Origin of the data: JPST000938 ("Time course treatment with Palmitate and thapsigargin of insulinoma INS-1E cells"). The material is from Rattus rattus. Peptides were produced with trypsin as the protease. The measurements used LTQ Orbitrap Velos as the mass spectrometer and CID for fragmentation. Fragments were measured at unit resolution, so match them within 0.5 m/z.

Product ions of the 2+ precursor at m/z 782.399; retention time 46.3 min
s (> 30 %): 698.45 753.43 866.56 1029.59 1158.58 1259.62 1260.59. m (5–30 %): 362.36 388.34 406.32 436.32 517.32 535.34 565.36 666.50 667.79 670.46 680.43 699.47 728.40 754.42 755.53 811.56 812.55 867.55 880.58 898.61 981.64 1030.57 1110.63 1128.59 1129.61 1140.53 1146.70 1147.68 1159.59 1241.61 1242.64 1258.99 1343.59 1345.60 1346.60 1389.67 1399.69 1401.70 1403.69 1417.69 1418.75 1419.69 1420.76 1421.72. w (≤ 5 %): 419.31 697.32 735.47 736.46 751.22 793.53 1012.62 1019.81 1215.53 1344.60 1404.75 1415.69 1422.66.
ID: [+304.2054]-TEYISTEFNR 0.99
Formula: C62[13C]7H106N17[15N]O23
Intensity explained: 57%
Cleavages seen: 8 of 9
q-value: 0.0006
Protein: RNA polymerase II-associated factor 1 homolog (Paf1, Q4V886)
Protein positions: 134-143
Measured neutral mass: 1562.783 Da
Residues the ladder does not order: F8-N9
Fragment annotation:
y3 436.32
y4 565.36
y5 666.50
y6 753.43
y7 866.56
y8 1029.59
y9 1158.58
b1 406.32
b2 535.34
b3 698.45
b4 811.56
b5 898.61
b7 1128.59
b9 1389.67
y3-17 419.31
y6-18 735.47
y6-17 736.46
y8-17 1012.62
y9-18 1140.53
b2-18 517.32
b3-18 680.43
b4-18 793.53
b5-18 880.58
b6-18 981.64
b7-18 1110.63
a3 670.46
b3 13C 699.47
y6 13C 754.42
b4 13C 812.55
y7 13C 867.55
y8 13C 1030.57
b7 13C 1129.61
y9 13C 1159.59